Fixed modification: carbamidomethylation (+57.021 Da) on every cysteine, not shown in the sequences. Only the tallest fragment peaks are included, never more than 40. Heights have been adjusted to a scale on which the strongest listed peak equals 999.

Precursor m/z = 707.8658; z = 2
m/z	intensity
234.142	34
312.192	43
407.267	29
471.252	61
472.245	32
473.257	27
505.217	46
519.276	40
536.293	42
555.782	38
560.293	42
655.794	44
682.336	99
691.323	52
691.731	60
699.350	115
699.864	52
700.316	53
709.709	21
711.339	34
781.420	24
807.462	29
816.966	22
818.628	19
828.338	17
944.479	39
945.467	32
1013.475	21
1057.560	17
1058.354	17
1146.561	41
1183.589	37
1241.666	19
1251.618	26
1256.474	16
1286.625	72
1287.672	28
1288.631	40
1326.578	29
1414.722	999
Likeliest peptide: KN(+0.98)NLYVYDVASK - 0.55; else KNN(+0.98)LYVYDVASK - 0.40
The fragments leave the site open.
Taxon: Flavobacterium johnsoniae
Measured neutral mass: 1413.717 Da
Peak labels, assuming the first:
234.142 → y2
519.276 → y5
682.336 → y6
781.420 → y7
944.479 → y8
1057.560 → y9
1286.625 → y11
471.252 → b4
555.782 → b9++
699.350 → parent-NH3++
1414.722 → parent

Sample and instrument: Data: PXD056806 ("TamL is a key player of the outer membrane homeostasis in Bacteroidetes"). The sample under study is from Flavobacterium johnsoniae. Conditions of this sample: medium: CYE medium. Proteins were cut into peptides with trypsin. Analysis was carried out on timsTOF Pro.